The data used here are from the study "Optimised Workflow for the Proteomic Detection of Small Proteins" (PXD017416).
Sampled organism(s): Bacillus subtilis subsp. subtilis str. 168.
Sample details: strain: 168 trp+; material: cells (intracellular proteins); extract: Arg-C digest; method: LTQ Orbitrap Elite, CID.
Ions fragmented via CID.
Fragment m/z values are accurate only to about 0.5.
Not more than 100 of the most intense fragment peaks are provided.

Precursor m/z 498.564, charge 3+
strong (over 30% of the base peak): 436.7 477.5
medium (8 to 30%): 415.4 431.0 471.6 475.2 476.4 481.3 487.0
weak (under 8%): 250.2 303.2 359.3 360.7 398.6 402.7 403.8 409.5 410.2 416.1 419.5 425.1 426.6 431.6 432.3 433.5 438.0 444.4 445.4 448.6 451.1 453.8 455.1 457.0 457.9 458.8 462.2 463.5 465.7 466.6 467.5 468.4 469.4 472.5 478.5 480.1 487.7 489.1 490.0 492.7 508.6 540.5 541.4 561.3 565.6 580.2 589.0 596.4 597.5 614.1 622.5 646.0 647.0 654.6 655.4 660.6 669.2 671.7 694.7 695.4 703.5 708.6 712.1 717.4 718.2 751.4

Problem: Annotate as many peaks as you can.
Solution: 303.2 is y3 | 359.3 is y6++ | 402.7 is y7++ | 540.5 is y9++ | 597.5 is y10++ | 436.7 is y11+++ | 475.2 is y12+++ | 415.4 is b4 or y4-NH3

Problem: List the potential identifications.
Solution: ADNNKM[Oxidation]SREEAGR
P(correct): 99%

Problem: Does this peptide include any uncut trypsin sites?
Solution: Cleavage was missed after K5 and R8, for a total of 2.

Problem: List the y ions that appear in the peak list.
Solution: y3, y6, y7, y9, y10, y11 and y12.

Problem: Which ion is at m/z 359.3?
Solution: Peak at m/z 359.3, assigned y6++: the last 6 residues (REEAGR), charge 2+.